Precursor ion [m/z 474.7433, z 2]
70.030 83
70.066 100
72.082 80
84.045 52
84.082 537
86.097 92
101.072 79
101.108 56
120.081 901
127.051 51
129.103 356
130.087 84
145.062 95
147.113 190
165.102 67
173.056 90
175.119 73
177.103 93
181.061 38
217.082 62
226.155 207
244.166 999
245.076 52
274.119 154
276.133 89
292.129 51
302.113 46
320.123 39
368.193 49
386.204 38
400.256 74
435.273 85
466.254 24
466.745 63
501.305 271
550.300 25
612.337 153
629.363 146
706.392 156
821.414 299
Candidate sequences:
#1 N[+0.9840]GFQTGVPK: confident
Elemental formula: C42H65N11O14
Share of listed intensity explained: 76%
Protein match: Ribosomal protein L37 (SMACR_05410, A0A8S8ZMG4)
Location: 76-84
Neutral mass: 947.472 Da
Order taken from the database: N1-G2, G6-V7
Explained peaks:
70.066 Imm-P
72.082 Imm-V
84.045 Imm-Q-NH3
84.082 Imm-K-NH3
101.072 Imm-Q
101.108 Imm-K
120.081 Imm-F
129.103 y_1-H2O
130.087 y_1-NH3
145.062 a_2
147.113 y_1
173.056 b_2
226.155 y_2-H2O
244.166 y_2
276.133 int(FQ)
292.129 a_3
302.113 b_3-H2O
320.123 b_3
386.204 int(QTGV)
400.256 y_4
501.305 y_5
612.337 y_6-NH3
629.363 y_6

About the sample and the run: Sample from Sordaria macrospora. Conditions of this sample: material: mycelium; medium: Sordaria Westergaard's medium with 50 nM biotin and 40 mg/L arginine; time: 4 days growth; treatment: biotin boost 10 µM, 30 min; extract: biotin affinity purification (Strep-Tactin). Enzyme used for proteolysis: trypsin. Acquisition was done on Q Exactive HF. The software merged each recognised isotope cluster into one peak at charge 1.